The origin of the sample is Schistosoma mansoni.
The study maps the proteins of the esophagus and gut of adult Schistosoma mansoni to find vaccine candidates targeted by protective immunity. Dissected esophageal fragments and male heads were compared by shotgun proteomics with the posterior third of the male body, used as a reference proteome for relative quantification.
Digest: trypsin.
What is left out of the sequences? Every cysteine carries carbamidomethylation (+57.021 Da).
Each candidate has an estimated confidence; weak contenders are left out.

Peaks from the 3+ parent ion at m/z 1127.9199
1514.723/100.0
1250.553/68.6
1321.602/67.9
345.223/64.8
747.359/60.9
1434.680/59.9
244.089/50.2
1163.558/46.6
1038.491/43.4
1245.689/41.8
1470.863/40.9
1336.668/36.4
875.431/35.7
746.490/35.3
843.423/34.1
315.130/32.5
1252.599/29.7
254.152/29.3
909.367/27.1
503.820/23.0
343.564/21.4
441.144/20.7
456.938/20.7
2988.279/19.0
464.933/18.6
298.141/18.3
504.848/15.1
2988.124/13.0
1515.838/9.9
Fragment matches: int NEA at 315.130; y3 at 345.223; b7 at 746.490; y7 at 747.359; y10 at 1038.491; y12-CH4SO at 1250.553; y13-CH4SO at 1321.602; y14-CH4SO at 1434.680; b15 at 1470.863
Possible identities:
1) LLGVHLLGPSAGELINEAVLAM[Oxidation]EYGASAEDVAR 0.60
2) something else 0.40